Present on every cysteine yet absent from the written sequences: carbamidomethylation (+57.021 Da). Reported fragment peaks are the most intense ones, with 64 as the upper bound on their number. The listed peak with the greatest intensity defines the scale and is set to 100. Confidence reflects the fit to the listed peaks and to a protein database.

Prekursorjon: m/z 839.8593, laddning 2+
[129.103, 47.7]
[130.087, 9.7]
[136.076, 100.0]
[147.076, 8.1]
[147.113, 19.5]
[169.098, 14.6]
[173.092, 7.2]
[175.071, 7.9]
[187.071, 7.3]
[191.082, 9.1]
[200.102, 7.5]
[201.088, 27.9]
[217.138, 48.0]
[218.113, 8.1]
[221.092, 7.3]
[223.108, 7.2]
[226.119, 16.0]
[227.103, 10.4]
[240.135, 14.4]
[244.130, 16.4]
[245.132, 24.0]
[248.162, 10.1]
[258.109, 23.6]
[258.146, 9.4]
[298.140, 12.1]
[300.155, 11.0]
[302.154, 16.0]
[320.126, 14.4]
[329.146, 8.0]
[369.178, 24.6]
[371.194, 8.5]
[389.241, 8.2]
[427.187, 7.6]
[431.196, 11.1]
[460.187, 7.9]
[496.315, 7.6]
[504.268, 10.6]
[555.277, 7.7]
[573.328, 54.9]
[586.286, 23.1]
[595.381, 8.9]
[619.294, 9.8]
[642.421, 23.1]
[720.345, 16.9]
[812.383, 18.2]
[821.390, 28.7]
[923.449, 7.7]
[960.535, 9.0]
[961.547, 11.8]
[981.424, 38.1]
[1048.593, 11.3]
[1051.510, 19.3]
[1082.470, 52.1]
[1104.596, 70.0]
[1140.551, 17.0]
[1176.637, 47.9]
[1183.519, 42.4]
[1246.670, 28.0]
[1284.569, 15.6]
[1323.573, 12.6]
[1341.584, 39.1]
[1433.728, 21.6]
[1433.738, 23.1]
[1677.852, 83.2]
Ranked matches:
1. SSYGTTTCTTDDLEK - 0.99
Mods: only the fixed ones
Bond coverage: 12 of 14
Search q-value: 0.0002
Protein match: Lipoprotein (SRIMR7_22945, A0ABY3Z3Y6)
Protein positions: 186-200
Protein's organism: Streptomyces rimosus
Observed mass: 1677.704 Da
Fragment matches:
- 129.10: y(1)-H2O
- 130.09: y(1)-NH3
- 136.08: imm Y
- 147.08: a(2)
- 147.11: y(1)
- 175.07: b(2)
- 258.15: y(2)-H2O
- 320.13: b(3)-H2O
- 389.24: y(3)
- 504.27: y(4)
- 619.29: y(5)
- 720.35: y(6)
- 821.39: y(7)
- 981.42: y(8)
- 1082.47: y(9)
- 1183.52: y(10)
- 1284.57: y(11)
- 1323.57: y(12)-H2O
- 1341.58: y(12)

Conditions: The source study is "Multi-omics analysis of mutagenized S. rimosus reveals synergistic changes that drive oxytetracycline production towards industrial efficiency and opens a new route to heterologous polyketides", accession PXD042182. Derived from Streptomyces rimosus subsp. rimosus. Sample conditions: material: cells. Digestion protease: trypsin. Run on Q Exactive HF. Fragment m/z values are singly charged equivalents where a charge could be assigned, and as recorded otherwise.